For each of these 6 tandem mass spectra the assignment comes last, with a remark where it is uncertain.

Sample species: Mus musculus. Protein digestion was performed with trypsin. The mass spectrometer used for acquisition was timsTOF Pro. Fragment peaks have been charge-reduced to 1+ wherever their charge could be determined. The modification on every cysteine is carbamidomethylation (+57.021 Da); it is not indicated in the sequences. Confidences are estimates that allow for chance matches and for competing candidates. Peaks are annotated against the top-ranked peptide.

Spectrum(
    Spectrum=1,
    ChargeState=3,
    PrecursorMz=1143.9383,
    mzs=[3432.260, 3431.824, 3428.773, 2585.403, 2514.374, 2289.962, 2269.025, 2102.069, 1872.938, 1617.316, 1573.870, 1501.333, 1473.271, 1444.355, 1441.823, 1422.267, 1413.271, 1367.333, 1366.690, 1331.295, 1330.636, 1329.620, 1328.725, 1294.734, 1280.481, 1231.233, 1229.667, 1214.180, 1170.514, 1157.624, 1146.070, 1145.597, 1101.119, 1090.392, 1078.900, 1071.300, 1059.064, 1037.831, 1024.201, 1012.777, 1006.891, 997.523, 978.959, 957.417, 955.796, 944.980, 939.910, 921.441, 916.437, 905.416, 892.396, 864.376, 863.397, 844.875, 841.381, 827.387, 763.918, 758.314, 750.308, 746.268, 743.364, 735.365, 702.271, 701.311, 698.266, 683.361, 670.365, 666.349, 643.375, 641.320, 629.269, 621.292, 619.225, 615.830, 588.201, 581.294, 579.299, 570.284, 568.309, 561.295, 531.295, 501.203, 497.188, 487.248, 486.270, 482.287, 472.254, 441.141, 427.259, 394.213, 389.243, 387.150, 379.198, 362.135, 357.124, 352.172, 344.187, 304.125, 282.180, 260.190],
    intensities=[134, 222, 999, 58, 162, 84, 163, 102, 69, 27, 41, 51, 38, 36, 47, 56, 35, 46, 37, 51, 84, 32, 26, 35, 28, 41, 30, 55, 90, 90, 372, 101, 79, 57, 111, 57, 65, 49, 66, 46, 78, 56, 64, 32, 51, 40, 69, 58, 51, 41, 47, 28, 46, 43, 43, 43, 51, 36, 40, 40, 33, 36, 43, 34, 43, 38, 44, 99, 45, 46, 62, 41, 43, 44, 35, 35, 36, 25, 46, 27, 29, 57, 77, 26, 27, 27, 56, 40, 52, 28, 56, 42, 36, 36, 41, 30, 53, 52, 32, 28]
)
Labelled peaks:
487.248 b6
570.284 b7-H2O
827.387 b9-H2O
916.437 b10
1145.597 y10
1157.624 y21(2+)
1214.180 y22(2+)
1328.725 b14
1413.271 y26-NH3(2+)
2102.069 y19
2514.374 y23
2585.403 y24
Plausible peptides:
* VVSGSGTQEASILVTIQ(+0.98)QTLSPSHSQSVVHPVR, 20%
* VVSGSGTQEASILVTIQQ(+0.98)TLSPSHSQSVVHPVR, 20%
* VVSGSGTQEASILVTIQQTLSPSHSQ(+0.98)SVVHPVR, 15%
The site of the modification is ambiguous.

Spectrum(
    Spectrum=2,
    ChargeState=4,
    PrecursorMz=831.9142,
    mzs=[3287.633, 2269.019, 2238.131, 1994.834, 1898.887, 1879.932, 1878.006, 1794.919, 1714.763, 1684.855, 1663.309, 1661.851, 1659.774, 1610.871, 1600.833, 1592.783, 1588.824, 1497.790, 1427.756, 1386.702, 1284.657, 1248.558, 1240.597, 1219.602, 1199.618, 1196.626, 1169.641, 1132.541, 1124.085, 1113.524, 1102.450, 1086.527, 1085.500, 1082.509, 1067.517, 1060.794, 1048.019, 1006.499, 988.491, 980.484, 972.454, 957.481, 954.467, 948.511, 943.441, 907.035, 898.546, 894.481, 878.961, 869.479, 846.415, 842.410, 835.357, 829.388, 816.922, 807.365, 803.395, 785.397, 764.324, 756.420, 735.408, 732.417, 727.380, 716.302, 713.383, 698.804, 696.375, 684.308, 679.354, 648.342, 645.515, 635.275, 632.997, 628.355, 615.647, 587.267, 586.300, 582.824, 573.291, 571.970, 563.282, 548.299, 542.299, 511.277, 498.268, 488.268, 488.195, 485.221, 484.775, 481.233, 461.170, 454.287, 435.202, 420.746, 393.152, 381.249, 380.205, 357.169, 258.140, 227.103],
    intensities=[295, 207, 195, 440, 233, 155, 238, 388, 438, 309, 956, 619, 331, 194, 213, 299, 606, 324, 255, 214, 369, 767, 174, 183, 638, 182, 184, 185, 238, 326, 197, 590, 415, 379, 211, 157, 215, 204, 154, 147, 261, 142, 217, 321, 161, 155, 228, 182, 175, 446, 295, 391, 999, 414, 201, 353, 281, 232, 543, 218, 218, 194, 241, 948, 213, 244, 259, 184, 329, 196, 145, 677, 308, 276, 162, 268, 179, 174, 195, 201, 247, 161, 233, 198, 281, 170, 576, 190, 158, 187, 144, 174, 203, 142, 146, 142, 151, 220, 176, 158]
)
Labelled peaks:
488.195 b5-H2O
587.267 b6-H2O
648.342 y5
716.302 b7
785.397 y6
807.365 y13(2+)
829.388 b8
842.410 y7
948.511 b18-H2O(2+)
957.481 b9
1006.499 y17(2+)
1085.500 y9
1086.527 b10
1248.558 y10
1497.790 b14
1610.871 b15
1714.763 y14
1794.919 b17-H2O
1898.887 y16
Plausible peptides:
* M(+15.99)GAMVVE(-18.01)LKENLLALTTTYYNEGHCVLEK, 30%
* MGAM(+15.99)VVE(-18.01)LKENLLALTTTYYNEGHCVLEK, 15%
The site of the modification is ambiguous.

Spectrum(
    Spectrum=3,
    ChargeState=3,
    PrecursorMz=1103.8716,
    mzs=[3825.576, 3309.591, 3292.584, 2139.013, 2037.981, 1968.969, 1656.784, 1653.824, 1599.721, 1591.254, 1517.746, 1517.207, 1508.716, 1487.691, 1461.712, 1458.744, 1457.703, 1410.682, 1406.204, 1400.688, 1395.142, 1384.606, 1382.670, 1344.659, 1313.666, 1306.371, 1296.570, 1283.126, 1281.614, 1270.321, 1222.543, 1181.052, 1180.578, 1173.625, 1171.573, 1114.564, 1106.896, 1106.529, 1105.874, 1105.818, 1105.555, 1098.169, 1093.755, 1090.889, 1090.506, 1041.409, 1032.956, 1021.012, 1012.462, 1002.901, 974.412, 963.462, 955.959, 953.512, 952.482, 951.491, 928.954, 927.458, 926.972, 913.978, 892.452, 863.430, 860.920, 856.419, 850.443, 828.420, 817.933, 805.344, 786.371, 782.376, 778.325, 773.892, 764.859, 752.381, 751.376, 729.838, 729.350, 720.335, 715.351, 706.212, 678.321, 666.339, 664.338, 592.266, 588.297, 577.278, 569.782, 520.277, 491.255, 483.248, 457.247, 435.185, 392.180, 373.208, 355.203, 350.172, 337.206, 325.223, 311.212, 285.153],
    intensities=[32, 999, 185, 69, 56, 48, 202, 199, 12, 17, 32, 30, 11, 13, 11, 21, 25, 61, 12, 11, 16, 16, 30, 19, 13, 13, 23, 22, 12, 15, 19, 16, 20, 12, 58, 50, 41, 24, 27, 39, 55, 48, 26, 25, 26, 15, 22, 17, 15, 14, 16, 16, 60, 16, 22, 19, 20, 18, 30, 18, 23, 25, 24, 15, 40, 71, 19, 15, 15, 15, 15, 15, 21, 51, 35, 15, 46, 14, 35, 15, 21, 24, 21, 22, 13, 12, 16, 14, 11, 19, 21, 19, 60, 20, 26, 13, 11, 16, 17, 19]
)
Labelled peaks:
285.153 internal VGGA
350.172 internal VSY
355.203 y3-H2O
392.180 b3
435.185 internal YDVG
491.255 b4
577.278 y10-H2O(2+)
664.338 y5
720.335 y14-H2O(2+)
729.350 y14(2+)
751.376 y6
764.859 b13(2+)
850.443 y7
926.972 b16(2+)
951.491 y8
1114.564 y9
1171.573 y10
1382.670 y13-H2O
1400.688 y13
1457.703 y14
1508.716 b28-H2O(2+)
1517.207 y28(2+)
1517.746 b28(2+)
1653.824 y16
1656.784 b14
2037.981 b19
2139.013 b20
3309.591 p
Plausible peptides:
* IYDVGPTTMHVQWQPVGGATGYTVSYQPTR, 99%
Peptide ends: one end was not made by the enzyme | Residues the ladder does not order: I1-Y2, G5-W13, P15-V16, G18-A19, Y26-P28, T29-R30

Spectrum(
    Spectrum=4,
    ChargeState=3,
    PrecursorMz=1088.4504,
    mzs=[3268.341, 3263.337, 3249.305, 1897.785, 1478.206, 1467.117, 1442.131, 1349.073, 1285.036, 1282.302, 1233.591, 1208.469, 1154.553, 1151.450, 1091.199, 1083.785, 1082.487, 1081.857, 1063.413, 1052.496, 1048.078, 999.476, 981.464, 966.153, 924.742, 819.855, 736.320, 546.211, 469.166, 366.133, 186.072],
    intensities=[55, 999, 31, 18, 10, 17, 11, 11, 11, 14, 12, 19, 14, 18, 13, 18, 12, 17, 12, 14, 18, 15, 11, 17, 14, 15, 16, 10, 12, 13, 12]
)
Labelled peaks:
469.166 b4
1151.450 b19(2+)
1897.785 b16
3263.337 p
Plausible peptides:
* CNHGFILSHN(+0.98)NDCIDVDECATGNGNLCR, 20%
* CNHGFILSHNN(+0.98)DCIDVDECATGNGNLCR, 20%
The site of the modification is ambiguous.

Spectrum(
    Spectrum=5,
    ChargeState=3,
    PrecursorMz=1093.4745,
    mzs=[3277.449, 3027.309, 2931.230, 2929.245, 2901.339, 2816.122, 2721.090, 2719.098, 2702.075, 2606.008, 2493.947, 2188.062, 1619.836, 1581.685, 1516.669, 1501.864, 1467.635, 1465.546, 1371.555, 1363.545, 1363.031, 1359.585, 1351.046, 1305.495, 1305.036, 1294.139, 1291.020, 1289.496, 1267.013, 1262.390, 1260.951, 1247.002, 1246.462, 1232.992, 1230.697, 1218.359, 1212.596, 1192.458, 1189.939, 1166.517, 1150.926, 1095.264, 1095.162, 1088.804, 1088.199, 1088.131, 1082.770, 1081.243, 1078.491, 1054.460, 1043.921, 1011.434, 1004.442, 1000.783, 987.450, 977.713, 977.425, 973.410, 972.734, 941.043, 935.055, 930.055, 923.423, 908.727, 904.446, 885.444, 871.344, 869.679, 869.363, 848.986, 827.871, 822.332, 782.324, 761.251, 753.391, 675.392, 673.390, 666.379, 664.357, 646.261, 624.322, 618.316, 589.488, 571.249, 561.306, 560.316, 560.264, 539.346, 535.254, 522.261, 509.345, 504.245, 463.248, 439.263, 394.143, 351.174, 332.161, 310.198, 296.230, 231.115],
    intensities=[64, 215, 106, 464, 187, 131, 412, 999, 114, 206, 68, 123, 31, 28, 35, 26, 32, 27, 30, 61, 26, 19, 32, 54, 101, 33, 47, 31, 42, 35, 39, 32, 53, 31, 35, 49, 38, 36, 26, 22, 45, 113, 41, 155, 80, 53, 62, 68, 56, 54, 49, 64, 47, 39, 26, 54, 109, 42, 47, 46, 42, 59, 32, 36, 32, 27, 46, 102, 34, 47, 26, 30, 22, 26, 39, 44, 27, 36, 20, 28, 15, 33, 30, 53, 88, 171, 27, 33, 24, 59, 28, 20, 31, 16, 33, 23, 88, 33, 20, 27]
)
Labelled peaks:
332.161 y3-H2O
504.245 b5-H2O
522.261 b5
560.316 y5
673.390 y6
1189.939 b20(2+)
1246.462 b21(2+)
1351.046 b23-H2O(2+)
2606.008 b22
2702.075 b23-NH3
2719.098 b23
2816.122 b24
2929.245 b25
Plausible peptides:
* TSGYLTTHTYCCSHGDFCN(+0.98)DINLPIVMT, 30%

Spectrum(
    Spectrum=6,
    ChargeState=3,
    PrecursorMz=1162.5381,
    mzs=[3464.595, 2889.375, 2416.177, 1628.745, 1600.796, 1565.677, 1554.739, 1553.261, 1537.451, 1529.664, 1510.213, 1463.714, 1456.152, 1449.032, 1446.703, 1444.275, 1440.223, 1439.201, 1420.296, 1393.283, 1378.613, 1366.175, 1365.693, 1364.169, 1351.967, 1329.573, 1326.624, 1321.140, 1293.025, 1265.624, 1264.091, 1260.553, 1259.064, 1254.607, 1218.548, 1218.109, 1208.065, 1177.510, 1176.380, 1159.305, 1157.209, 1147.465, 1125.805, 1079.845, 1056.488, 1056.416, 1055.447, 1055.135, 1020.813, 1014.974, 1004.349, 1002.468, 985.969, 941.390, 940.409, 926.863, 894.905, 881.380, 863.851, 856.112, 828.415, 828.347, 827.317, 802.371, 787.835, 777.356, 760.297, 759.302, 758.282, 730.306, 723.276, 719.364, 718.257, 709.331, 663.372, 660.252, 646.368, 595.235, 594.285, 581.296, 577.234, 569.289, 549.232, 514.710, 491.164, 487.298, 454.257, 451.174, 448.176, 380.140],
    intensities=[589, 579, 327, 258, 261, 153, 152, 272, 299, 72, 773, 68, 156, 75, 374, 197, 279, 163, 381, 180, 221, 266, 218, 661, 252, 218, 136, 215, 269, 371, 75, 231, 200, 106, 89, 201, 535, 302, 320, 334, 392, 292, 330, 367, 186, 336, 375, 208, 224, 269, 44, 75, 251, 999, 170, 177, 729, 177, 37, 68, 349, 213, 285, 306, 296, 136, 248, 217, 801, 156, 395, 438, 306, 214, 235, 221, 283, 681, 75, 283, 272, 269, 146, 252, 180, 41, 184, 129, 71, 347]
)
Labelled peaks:
380.140 b3
569.289 y5
577.234 b5-H2O
595.235 b5
827.317 b7-H2O
894.905 y16(2+)
940.409 b8-H2O
941.390 b8-NH3
1055.447 b9-H2O
1056.416 b9-NH3
1056.488 y10
1254.607 y12
1321.140 y24(2+)
1510.213 y27(2+)
Plausible peptides:
* SYESQYSIN(+0.98)PELATLSYFHPTEGVSDTSFSK, 60%
* SYESQYSINPELATLSYFHPTEGVSDTSFSK picked at isotope +1, 30%
Either deamidation, or the instrument picked a heavier isotope.